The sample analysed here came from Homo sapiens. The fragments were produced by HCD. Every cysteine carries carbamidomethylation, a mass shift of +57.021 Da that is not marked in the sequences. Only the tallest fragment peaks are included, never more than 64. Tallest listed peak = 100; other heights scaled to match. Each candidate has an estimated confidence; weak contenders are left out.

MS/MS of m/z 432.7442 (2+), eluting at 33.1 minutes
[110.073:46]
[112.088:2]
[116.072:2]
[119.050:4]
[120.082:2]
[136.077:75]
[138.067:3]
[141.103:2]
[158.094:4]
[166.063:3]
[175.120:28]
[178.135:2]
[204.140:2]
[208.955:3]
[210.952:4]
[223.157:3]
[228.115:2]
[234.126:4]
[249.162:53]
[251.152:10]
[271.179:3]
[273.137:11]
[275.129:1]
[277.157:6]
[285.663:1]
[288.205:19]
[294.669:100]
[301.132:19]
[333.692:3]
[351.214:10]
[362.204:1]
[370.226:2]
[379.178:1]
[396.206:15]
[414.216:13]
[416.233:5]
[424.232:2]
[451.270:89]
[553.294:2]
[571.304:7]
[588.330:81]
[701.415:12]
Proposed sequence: YLHYIR - favoured, 70%; or YLHYLR - outside chance, 30%
Interpreted peaks (top candidate):
| m/z | ion |
|---|---|
| 175.120 | y_1 |
| 288.205 | y_2 |
| 451.270 | y_3 |
| 588.330 | y_4 |
| 294.669 | y_4^2+ |
| 701.415 | y_5 |
| 351.214 | y_5^2+ |
| 277.157 | b_2 |
| 414.216 | b_3 |
| 158.094 | y_1-NH3 |
| 271.179 | y_2-NH3 |
| 571.304 | y_4-NH3 |
| 396.206 | b_3-H2O |
| 249.162 | a_2 |
| 424.232 | parent-NH3^2+ |
| 223.157 | internal LH-CO |
| 251.152 | internal LH |
| 273.137 | internal HY-CO |
| 301.132 | internal HY |
| 110.073 | Imm-H |
| 112.088 | Imm-R-NH3 |
| 136.077 | Imm-Y |